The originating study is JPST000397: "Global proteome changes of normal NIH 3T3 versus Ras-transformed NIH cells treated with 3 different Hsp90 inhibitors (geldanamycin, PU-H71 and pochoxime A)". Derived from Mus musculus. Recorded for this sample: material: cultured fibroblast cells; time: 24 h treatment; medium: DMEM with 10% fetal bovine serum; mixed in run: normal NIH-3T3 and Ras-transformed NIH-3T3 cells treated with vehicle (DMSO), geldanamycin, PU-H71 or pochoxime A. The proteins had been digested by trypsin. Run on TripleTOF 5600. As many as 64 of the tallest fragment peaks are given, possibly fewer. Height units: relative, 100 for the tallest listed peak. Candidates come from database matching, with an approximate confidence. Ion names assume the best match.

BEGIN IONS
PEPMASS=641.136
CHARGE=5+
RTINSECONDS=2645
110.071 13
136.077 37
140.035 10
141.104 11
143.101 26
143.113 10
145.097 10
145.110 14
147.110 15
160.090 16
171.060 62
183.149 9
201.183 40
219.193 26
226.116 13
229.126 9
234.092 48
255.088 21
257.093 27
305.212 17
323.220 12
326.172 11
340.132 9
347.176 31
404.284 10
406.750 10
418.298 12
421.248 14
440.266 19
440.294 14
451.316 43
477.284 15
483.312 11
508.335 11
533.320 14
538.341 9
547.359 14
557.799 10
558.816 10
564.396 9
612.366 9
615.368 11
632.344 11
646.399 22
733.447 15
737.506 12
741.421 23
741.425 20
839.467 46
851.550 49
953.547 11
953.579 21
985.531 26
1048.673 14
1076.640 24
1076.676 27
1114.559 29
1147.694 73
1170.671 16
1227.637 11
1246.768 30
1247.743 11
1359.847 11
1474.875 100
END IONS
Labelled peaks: y(1) = 451.316, y(2) = 564.396, b(3) = 612.366, b(4) = 741.421, b(6) = 953.579, b(6)++ = 477.284, b(7)++ = 558.816, b(8)++ = 632.344, imm. H = 110.071, imm. Y = 136.077, intact tag = 305.212
Possible peptides:
#1 [+304.2054]-HGLEVIYM[+15.9949]IEPIDEYC[+57.0215]VQQLK[+304.2054] [highly likely, 90%]
Intensity explained: 16%
Organism: Mus musculus
Order not shown by the fragments: H1-L3, V5-I6, I9-Q19